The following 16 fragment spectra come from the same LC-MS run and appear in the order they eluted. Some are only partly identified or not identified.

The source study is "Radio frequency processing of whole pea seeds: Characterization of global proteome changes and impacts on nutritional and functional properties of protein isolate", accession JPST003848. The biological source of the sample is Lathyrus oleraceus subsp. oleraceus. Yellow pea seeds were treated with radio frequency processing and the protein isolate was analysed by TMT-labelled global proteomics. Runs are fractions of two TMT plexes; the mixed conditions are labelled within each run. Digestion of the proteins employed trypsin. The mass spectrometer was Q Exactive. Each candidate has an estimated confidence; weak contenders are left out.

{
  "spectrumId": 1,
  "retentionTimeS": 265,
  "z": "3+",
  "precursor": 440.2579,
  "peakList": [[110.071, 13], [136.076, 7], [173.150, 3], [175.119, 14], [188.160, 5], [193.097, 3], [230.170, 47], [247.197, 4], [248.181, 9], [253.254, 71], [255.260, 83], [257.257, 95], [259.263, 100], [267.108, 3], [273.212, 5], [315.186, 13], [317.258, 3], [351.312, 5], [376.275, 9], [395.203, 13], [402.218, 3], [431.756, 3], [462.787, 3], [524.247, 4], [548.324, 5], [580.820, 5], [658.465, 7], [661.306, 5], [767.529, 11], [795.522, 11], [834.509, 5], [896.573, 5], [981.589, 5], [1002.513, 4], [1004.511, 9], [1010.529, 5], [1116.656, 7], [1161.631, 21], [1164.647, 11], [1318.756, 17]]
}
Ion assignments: 175.119: y1 +R, 395.203: y3 +GY, 524.247: y4 +E, 661.306: y5 +H, 658.465: b2 +(tmt)-AK(tmt), 795.522: b3 +H, 462.787: b4^2 +E, 981.589: b5 +G, 273.212: a1, 767.529: a3, 1318.756: precursor, 110.071: imm(H), 136.076: imm(Y), 230.170: whole tag
Proposed sequence: (tmt)-AK(tmt)HEGYR (confidence 0.90)
Modified residues: a TMT 6/10/11-plex tag on the N-terminus and a TMT 6/10/11-plex tag on K2
Backbone bonds with an ion: 5 of 6
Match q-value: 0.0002

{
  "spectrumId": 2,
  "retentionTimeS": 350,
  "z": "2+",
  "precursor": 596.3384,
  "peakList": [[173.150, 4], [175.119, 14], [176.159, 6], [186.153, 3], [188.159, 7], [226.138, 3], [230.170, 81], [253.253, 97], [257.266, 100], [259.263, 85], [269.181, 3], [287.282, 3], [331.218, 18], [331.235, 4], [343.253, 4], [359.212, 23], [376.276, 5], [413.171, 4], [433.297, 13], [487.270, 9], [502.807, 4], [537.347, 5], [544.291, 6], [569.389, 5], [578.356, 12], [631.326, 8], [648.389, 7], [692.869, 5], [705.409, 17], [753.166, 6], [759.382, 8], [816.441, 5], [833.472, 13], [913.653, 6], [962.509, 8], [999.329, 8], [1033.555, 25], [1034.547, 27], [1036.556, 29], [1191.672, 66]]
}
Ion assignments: 376.276: y1 +K(tmt), 433.297: y2 +G, 648.389: y4 +SQ, 705.409: y5 +G, 833.472: y6 +Q, 359.212: b1 +(tmt)-E, 487.270: b2 +Q, 544.291: b3 +G, 631.326: b4 +S, 759.382: b5 +Q, 816.441: y6-NH3, 331.218: a1, 1191.672: precursor, 230.170: whole tag
Proposed sequence: (tmt)-EQGSQGK(tmt) (confidence 0.99)
Modified residues: a TMT 6/10/11-plex tag on the N-terminus and a TMT 6/10/11-plex tag on K7
Backbone bonds with an ion: 6 of 6
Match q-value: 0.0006
From protein: Convicilin (cvc, Q9M3X6)

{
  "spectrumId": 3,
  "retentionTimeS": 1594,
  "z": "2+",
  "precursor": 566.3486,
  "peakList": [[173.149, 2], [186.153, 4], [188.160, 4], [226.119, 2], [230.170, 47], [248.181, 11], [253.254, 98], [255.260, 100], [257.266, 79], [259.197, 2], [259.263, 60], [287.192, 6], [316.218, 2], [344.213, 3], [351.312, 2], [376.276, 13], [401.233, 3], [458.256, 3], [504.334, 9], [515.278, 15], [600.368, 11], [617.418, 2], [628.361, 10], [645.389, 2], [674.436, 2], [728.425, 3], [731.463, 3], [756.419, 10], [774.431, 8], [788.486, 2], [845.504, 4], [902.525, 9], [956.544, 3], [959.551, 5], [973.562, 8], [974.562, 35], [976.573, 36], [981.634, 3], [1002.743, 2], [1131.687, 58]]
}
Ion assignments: 376.276: y1 +K(tmt), 504.334: y2 +Q, 617.418: y3 +L, 674.436: y4 +G, 731.463: y5 +G, 788.486: y6 +G, 845.504: y7 +G, 287.192: b1 +(tmt)-G, 344.213: b2 +G, 401.233: b3 +G, 458.256: b4 +G, 515.278: b5 +G, 628.361: b6 +L, 756.419: b7 +Q, 259.197: a1, 316.218: a2, 600.368: a6, 728.425: a7, 1131.687: precursor, 230.170: whole tag
Proposed sequence: (tmt)-GGGGGLQK(tmt) (confidence 0.90)
Modified residues: a TMT 6/10/11-plex tag on the N-terminus and a TMT 6/10/11-plex tag on K8
Backbone bonds with an ion: 7 of 7
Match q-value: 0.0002
From protein: Uncharacterized protein (KIW84_058437, A0A9D4X7D9)

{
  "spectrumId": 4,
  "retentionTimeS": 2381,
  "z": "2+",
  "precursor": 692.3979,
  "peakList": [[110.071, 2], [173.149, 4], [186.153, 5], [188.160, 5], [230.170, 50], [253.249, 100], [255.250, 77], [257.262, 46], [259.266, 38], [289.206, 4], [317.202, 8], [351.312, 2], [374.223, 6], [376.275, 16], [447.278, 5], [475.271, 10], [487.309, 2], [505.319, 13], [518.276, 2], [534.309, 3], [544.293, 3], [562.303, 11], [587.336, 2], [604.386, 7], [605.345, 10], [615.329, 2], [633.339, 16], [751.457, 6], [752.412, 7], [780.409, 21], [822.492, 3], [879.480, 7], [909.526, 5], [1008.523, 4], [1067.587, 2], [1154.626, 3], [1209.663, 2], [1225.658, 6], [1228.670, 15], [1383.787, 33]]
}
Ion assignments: 376.275: y1 +K(tmt), 505.319: y2 +E, 604.386: y3 +V, 751.457: y4 +F, 822.492: y5 +A, 909.526: y6 +S, 1067.587: y8 +GT, 317.202: b1 +(tmt)-S, 374.223: b2 +G, 475.271: b3 +T, 562.303: b4 +S, 633.339: b5 +A, 780.409: b6 +F, 879.480: b7 +V, 1008.523: b8 +E, 487.309: y2-H2O, 544.293: b4-H2O, 615.329: b5-H2O, 289.206: a1, 447.278: a3, 534.309: a4, 605.345: a5, 752.412: a6, 1383.787: precursor, 230.170: whole tag
Proposed sequence: (tmt)-SGTSAFVEK(tmt) (confidence 0.99)
Modified residues: a TMT 6/10/11-plex tag on the N-terminus and a TMT 6/10/11-plex tag on K9
Backbone bonds with an ion: 8 of 8
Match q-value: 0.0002
From protein: Endoplasmin homolog (KIW84_060072, A0A9D4VYL1)

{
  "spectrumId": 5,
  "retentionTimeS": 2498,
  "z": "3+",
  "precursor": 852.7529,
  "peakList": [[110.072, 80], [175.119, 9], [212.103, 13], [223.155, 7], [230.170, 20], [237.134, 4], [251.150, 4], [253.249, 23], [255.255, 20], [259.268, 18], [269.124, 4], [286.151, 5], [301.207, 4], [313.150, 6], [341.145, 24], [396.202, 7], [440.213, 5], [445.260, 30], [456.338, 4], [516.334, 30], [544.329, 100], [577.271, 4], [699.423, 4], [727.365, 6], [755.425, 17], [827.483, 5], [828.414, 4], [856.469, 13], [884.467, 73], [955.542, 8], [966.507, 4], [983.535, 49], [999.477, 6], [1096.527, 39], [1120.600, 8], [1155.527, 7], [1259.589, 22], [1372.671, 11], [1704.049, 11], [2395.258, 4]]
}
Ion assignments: 175.119: y1 +R, 301.207: b1 +(tmt)-A, 445.260: b3 +SG, 544.329: b4 +V, 755.425: b6 +PN, 884.467: b7 +E, 983.535: b8 +V, 1120.600: b9 +H, 727.365: y6-CH4SO, 828.414: y7-CH4SO, 999.477: y9-CH4SO, 1096.527: y10-CH4SO, 1259.589: y11-CH4SO, 1372.671: y12-CH4SO, 966.507: b8-NH3, 516.334: a4, 856.469: a7, 955.542: a8, 212.103: PN internal, 223.155: HI-CO internal, 237.134: VH internal, 251.150: HI internal, 269.124: PGN internal, 341.145: PNE internal, 440.213: VPNE internal, 577.271: PNEVH internal, 110.072: imm(H), 230.170: whole tag
Proposed sequence: (tmt)-ASGVPNEVHIYPGNTHAFM(ox)NR (confidence 0.90)
Modified residues: a TMT 6/10/11-plex tag on the N-terminus and oxidation on M19
Backbone bonds with an ion: 8 of 20
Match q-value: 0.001
From protein: Dienelactone hydrolase domain-containing protein (KIW84_075466, A0A9D4VWR4)

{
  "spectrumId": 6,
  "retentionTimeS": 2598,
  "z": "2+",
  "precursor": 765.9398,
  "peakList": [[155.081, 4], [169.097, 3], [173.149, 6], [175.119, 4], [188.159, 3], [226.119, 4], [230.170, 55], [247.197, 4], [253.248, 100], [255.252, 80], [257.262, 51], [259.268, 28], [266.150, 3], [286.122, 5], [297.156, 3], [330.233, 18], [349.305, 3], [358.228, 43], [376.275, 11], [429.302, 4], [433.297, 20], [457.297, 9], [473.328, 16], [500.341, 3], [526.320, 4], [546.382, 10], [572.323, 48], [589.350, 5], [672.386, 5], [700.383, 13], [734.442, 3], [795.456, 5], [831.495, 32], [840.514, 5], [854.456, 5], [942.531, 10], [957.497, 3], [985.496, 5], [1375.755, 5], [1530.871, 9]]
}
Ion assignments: 376.275: y1 +K(tmt), 433.297: y2 +G, 546.382: y3 +I, 734.442: y5 +GM, 831.495: y6 +P, 358.228: b1 +(tmt)-Q, 457.297: b2 +V, 572.323: b3 +D, 700.383: b4 +Q, 854.456: b6 +PG, 985.496: b7 +M, 942.531: y7-NH3, 330.233: a1, 429.302: a2, 672.386: a4, 957.497: a7, 1530.871: precursor, 286.122: PGM internal, 230.170: whole tag
Proposed sequence: (tmt)-QVDQPGMIGK(tmt) (confidence 0.99)
Modified residues: a TMT 6/10/11-plex tag on the N-terminus and a TMT 6/10/11-plex tag on K10
Backbone bonds with an ion: 9 of 9
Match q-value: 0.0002

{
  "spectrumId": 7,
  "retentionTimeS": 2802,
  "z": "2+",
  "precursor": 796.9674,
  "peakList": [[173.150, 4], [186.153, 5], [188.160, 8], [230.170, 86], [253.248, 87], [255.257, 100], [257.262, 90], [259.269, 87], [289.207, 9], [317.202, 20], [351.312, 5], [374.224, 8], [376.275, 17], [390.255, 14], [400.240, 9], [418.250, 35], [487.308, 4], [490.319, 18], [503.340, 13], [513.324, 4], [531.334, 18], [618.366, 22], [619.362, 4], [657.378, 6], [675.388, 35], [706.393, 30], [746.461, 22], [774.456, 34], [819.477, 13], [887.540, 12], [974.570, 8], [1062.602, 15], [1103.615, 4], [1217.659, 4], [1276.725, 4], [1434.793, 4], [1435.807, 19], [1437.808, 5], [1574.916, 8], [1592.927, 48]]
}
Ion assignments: 376.275: y1 +K(tmt), 490.319: y2 +N, 619.362: y3 +E, 706.393: y4 +S, 819.477: y5 +I, 1062.602: y8 +SGV, 1276.725: y10 +TI, 317.202: b1 +(tmt)-S, 418.250: b2 +T, 531.334: b3 +I, 618.366: b4 +S, 675.388: b5 +G, 774.456: b6 +V, 887.540: b7 +I, 974.570: b8 +S, 1103.615: b9 +E, 1217.659: b10 +N, 400.240: b2-H2O, 513.324: b3-H2O, 657.378: b5-H2O, 289.207: a1, 390.255: a2, 503.340: a3, 746.461: a6, 1592.927: precursor, 230.170: whole tag
Proposed sequence: (tmt)-STISGVISENK(tmt) (confidence 0.99)
Modified residues: a TMT 6/10/11-plex tag on the N-terminus and a TMT 6/10/11-plex tag on K11
Backbone bonds with an ion: 10 of 10
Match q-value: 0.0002

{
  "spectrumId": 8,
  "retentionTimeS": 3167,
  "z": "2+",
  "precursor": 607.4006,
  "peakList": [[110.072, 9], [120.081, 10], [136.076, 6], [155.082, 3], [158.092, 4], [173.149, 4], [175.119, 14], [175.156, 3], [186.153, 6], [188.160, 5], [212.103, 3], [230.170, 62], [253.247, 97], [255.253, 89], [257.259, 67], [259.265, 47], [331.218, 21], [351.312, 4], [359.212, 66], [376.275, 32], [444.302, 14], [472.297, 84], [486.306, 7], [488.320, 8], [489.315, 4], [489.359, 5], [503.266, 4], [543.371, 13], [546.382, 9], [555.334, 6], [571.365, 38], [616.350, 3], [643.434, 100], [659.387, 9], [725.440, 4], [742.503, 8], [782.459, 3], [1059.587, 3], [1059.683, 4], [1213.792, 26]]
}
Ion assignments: 376.275: y1 +K(tmt), 489.359: y2 +I, 546.382: y3 +G, 643.434: y4 +P, 742.503: y5 +V, 359.212: b1 +(tmt)-E, 472.297: b2 +L, 571.365: b3 +V, 725.440: b5 +PG, 331.218: a1, 444.302: a2, 543.371: a3, 1213.792: precursor, 155.082: PG internal, 230.170: whole tag
Proposed sequence: (tmt)-ELVPGIK(tmt) (confidence 0.99)
Modified residues: a TMT 6/10/11-plex tag on the N-terminus and a TMT 6/10/11-plex tag on K7
Backbone bonds with an ion: 6 of 6
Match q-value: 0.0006
From protein: hydroxyacylglutathione hydrolase (KIW84_021973, A0A9D5B4P6)

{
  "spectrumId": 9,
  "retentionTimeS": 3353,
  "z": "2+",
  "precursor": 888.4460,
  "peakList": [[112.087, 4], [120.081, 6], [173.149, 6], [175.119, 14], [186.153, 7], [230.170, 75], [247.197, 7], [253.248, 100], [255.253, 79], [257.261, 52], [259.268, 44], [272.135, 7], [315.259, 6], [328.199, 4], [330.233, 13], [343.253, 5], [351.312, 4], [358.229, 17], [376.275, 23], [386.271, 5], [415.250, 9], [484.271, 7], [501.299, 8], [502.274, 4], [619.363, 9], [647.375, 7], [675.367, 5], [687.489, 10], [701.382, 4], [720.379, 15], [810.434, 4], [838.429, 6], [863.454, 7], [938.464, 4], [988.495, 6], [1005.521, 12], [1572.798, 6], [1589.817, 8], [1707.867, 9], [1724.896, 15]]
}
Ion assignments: 376.275: y1 +K[+229.1629], 619.363: y4 +GAD, 938.464: y7 +C[+45.9877]GI, 358.229: b1 +[+229.1629]-Q, 415.250: b2 +G, 675.367: b4 +PY, 838.429: b5 +Y, 330.233: a1, 647.375: a4, 810.434: a5, 230.170: whole tag
Proposed sequence: [+229.1629]-QGPYYC[+45.9877]GIGADK[+229.1629] (confidence 0.65); else [+229.1629]-QGPYYC[+45.9877]GLGADK[+229.1629] (confidence 0.20)

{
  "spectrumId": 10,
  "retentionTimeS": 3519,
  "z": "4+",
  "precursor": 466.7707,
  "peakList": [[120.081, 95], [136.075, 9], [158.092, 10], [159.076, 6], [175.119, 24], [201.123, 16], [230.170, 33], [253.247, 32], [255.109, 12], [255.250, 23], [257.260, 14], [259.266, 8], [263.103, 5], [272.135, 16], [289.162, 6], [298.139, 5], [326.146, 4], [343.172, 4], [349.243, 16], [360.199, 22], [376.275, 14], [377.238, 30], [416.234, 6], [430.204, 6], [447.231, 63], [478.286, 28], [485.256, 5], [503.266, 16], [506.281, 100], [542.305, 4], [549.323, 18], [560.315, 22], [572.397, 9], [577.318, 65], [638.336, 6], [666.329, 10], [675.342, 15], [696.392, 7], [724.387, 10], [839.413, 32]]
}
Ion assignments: 376.275: y1 +K(tmt), 572.397: y3 +PV, 416.234: b2 +(tmt)-DA, 503.266: b3 +S, 666.329: b4 +Y, 485.256: b3-H2O, 638.336: a4, 136.075: imm(Y), 230.170: whole tag
Proposed sequence: (tmt)-DASYLNSLQAPVK(tmt) (confidence 0.90)
Modified residues: a TMT 6/10/11-plex tag on the N-terminus and a TMT 6/10/11-plex tag on K13
Backbone bonds with an ion: 5 of 12
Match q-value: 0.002
From protein: dihydropyrimidinase (KIW84_020585, A0A9D4Y6S0)

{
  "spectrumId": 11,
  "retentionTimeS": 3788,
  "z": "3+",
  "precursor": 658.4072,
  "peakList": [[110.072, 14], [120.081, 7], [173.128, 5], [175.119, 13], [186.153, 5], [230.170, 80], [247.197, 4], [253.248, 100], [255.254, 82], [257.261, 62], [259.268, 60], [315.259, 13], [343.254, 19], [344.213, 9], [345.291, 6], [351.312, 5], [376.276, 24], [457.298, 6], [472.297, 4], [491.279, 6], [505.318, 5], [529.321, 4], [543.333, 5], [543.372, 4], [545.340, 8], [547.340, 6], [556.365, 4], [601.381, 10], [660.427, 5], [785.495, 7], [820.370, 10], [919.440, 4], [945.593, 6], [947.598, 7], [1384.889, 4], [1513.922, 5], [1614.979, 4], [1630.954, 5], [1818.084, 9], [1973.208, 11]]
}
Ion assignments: 175.119: y1 +R, 1630.954: y12, 343.254: b1 +(tmt)-L, 543.372: b3 +LS, 785.495: b5 +LE, 1384.889: b8 +LK(tmt)E, 1513.922: b9 +E, 1614.979: b10 +T, 529.321: y7-H2O^2, 315.259: a1, 1973.208: precursor, 230.170: whole tag
Proposed sequence: (tmt)-LLSLELK(tmt)EETAIR (confidence 0.90)
Modified residues: a TMT 6/10/11-plex tag on the N-terminus and a TMT 6/10/11-plex tag on K7
Backbone bonds with an ion: 7 of 12
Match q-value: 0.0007
From protein: Reticulon-like protein (KIW84_024830, A0A9D5B868)

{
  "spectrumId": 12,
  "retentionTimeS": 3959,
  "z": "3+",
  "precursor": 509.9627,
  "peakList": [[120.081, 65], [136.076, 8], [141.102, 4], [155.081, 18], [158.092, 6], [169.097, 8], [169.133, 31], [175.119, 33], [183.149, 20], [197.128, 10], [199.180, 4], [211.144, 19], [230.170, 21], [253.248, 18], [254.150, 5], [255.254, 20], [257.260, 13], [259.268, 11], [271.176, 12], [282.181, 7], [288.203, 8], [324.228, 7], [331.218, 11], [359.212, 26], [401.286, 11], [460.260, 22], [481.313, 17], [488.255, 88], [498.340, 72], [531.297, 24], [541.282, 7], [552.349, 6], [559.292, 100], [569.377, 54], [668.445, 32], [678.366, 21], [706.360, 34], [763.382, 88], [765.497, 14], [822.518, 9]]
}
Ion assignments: 175.119: y1 +R, 288.203: y2 +L, 401.286: y3 +L, 498.340: y4 +P, 569.377: y5 +A, 668.445: y6 +V, 765.497: y7 +P, 822.518: y8 +G, 359.212: b1 +(tmt)-E, 488.255: b2 +E, 559.292: b3 +A, 706.360: b4 +F, 763.382: b5 +G, 158.092: y1-NH3, 271.176: y2-NH3, 481.313: y4-NH3, 552.349: y5-NH3, 541.282: b3-H2O, 331.218: a1, 460.260: a2, 531.297: a3, 678.366: a4, 141.102: AP-CO internal, 155.081: GP internal, 169.097: AP internal, 169.133: PV-CO internal, 183.149: PL-CO internal, 197.128: PV internal, 211.144: PL internal, 254.150: GPV internal, 282.181: APL internal, 324.228: PLL internal, 120.081: imm(F), 230.170: whole tag
Proposed sequence: (tmt)-EEAFGPVAPLLR (confidence 0.99)
Modified residues: a TMT 6/10/11-plex tag on the N-terminus
Backbone bonds with an ion: 11 of 11
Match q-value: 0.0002
From protein: Succinate-semialdehyde dehydrogenase (KIW84_010327, A0A9D4YJN2)

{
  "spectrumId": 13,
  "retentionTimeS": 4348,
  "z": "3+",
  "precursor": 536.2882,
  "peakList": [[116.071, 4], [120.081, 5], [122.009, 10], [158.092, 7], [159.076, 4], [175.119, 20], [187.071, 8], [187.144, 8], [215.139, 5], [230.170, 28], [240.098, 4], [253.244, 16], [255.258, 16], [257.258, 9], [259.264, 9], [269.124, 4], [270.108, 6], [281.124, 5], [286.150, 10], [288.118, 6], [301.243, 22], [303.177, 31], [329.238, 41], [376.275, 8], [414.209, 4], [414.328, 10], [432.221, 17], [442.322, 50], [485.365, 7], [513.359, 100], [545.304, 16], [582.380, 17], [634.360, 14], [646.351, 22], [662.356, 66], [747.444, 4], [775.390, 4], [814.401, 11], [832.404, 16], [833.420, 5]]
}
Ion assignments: 175.119: y1 +R, 303.177: y2 +Q, 432.221: y3 +E, 545.304: y4 +L, 646.351: y5 +T, 775.390: y6 +E, 329.238: b1 +[+229.1629]-V, 442.322: b2 +I, 513.359: b3 +A, 662.356: b4 +C[+45.9877], 158.092: y1-NH3, 286.150: y2-NH3, 414.209: y3-H2O, 814.401: y7-H2O, 301.243: a1, 414.328: a2, 485.365: a3, 634.360: a4, 159.076: GE-CO internal, 187.071: GE internal, 187.144: TL-CO internal, 215.139: TL internal, 270.108: GET-H2O internal, 288.118: GET internal, 230.170: whole tag
Proposed sequence: [+229.1629]-VIAC[+45.9877]IGETLEQR (confidence 0.90)
From protein: Triose-phosphate isomerase (KIW84_057850, A0A9D5ANH2)

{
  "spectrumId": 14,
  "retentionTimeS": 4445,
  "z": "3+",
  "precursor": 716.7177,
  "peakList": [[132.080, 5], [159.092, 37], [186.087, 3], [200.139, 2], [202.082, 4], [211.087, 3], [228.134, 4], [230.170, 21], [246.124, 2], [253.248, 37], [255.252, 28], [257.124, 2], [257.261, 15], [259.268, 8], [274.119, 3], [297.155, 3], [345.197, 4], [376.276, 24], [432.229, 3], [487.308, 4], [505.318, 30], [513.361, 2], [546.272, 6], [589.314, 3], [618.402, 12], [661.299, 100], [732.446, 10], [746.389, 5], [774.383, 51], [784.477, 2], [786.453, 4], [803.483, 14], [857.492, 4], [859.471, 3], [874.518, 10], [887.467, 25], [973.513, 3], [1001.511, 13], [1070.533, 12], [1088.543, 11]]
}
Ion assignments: 376.276: y1 +K(tmt), 505.318: y2 +E, 618.402: y3 +L, 732.446: y4 +N, 803.483: y5 +A, 874.518: y6 +A, 345.197: b1 +(tmt)-D, 432.229: b2 +S, 546.272: b3 +N, 661.299: b4 +D, 774.383: b5 +I, 887.467: b6 +L, 1001.511: b7 +N, 1088.543: b8 +S, 487.308: y2-H2O, 786.453: y5-NH3, 857.492: y6-NH3, 1070.533: b8-H2O, 746.389: a5, 859.471: a6, 973.513: a7, 186.087: AN internal, 200.139: LN-CO internal, 202.082: SN internal, 228.134: LN internal, 246.124: SW-CO internal, 257.124: AAN internal, 274.119: SW internal, 159.092: imm(W), 230.170: whole tag
Proposed sequence: (tmt)-DSNDILNSWAANLEK(tmt) (confidence 0.99)
Modified residues: a TMT 6/10/11-plex tag on the N-terminus and a TMT 6/10/11-plex tag on K15
Backbone bonds with an ion: 14 of 14
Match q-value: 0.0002
From protein: 26S proteasome non-ATPase regulatory subunit 12 A, variant 2 (KIW84_071340, A0A9D4ZVW5)

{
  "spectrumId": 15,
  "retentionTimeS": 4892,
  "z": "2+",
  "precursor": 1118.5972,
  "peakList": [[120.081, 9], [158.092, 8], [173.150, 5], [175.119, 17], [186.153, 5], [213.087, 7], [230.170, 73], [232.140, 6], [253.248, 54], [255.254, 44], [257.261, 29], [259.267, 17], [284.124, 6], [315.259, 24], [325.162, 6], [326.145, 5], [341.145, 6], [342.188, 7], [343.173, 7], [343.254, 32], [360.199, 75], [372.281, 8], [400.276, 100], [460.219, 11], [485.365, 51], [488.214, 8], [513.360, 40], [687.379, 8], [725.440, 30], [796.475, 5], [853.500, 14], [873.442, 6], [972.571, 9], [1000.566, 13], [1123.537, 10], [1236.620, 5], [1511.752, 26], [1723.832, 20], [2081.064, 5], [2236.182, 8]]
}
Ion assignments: 175.119: y1 +R, 232.140: y2 +G, 360.199: y3 +Q, 687.379: y6 +IVD, 873.442: y8 +GE, 1123.537: y10 +SY, 1236.620: y11 +I, 1511.752: y14 +AGF, 1723.832: y16 +PD, 343.254: b1 +(tmt)-L, 400.276: b2 +G, 513.360: b3 +L, 725.440: b5 +PD, 796.475: b6 +A, 853.500: b7 +G, 1000.566: b8 +F, 158.092: y1-NH3, 342.188: y3-H2O, 343.173: y3-NH3, 315.259: a1, 372.281: a2, 485.365: a3, 972.571: a8, 2236.182: precursor, 213.087: PD internal, 284.124: PDA internal, 341.145: PDAG internal, 488.214: PDAGF internal, 120.081: imm(F), 230.170: whole tag
Proposed sequence: (tmt)-LGLPDAGFISYGEIVDQGR (confidence 0.99)
Modified residues: a TMT 6/10/11-plex tag on the N-terminus
Backbone bonds with an ion: 13 of 18
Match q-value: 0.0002
From protein: Isocitrate lyase (KIW84_036285, A0A9D4Y472)

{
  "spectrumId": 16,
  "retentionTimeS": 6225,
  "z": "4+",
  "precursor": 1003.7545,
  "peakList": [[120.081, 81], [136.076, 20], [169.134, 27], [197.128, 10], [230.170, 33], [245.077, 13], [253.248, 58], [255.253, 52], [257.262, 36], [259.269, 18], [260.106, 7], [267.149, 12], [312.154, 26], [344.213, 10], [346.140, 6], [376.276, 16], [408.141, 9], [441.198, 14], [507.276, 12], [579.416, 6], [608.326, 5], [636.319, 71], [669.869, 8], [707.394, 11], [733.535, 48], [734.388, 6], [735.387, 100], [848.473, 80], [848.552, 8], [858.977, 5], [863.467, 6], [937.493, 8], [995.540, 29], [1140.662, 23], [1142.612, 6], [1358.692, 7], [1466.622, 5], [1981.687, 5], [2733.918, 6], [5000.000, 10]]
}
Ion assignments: 376.276: y1 +K(tmt), 733.535: y2 +K(tmt), 1140.662: y5 +YED, 344.213: b1 +(tmt)-N, 507.276: b2 +Y, 636.319: b3 +E, 735.387: b4 +V, 848.473: b5 +I, 995.540: b6 +F, 1142.612: b7 +F, 1358.692: b9 +TD, 608.326: a3, 707.394: a4, 169.134: PV-CO internal, 197.128: PV internal, 245.077: DE internal, 260.106: MQ internal, 312.154: DPV internal, 408.141: DEY internal, 441.198: PVDE internal, 120.081: imm(F), 136.076: imm(Y), 230.170: whole tag
Proposed sequence: (tmt)-NYEVIFFTDPVDEYLMQYLM(ox)DYEDK(tmt)K(tmt) (confidence 0.50); else (tmt)-NYEVIFFTDPVDEYLM(ox)QYLMDYEDK(tmt)K(tmt) (confidence 0.40)
From protein: Endoplasmin homolog (KIW84_060072, A0A9D4VYL1)